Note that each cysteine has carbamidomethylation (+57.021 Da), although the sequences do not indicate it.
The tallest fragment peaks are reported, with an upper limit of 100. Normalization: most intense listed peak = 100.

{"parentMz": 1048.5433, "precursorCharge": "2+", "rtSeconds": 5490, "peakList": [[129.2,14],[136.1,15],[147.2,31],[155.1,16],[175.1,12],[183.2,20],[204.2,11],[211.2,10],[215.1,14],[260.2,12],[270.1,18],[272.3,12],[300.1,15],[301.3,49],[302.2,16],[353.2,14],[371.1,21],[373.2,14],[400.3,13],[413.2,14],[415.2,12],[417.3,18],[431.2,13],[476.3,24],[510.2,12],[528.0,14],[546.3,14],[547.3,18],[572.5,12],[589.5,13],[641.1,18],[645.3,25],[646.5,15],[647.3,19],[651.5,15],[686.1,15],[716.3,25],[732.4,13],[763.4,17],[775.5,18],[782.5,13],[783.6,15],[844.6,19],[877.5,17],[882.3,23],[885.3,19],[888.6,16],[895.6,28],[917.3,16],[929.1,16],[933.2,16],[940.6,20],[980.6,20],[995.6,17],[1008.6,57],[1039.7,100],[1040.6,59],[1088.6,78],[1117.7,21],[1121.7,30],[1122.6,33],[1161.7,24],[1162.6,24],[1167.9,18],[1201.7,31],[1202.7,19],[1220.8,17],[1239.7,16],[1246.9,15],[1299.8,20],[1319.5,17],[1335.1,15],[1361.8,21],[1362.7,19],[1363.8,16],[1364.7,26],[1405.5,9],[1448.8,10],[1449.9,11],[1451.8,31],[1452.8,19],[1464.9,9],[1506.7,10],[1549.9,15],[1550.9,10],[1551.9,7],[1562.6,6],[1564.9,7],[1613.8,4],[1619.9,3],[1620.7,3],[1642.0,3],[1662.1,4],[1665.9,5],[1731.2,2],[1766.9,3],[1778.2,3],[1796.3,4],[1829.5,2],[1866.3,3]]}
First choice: [+26.0157]-KFETLSYLPDLTDSELAK [70%]; other [30%]
Matched peaks: 129.2 y1-H2O; 136.1 immonium Y; 147.2 y1; 155.1 b1; 413.2 b3-H2O; 431.2 b3; 547.3 y5; 645.3 b5 or y6-NH3; 732.4 b6; 763.4 y7; 775.5 b13^2+; 877.5 b7-H2O; 895.6 b7; 980.6 a8; 1008.6 b8; 1039.7 precursor-H2O^2+; 1088.6 y10; 1201.7 y11; 1202.7 y11 13C; 1364.7 y12; 1451.8 y13; 1452.8 y13 13C; 1549.9 b13; 1550.9 b13 13C; 1564.9 y14; 1619.9 b14-NH3; 1620.7 b14-NH3 13C; 1665.9 y15

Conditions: Organism of origin: Arabidopsis thaliana. Conditions of this sample: material: seedlings; time: 10 days old. The protease used was trypsin. Spectra were acquired on Orbitrap Fusion. Fragments were measured at unit resolution, so match them within 0.5 m/z.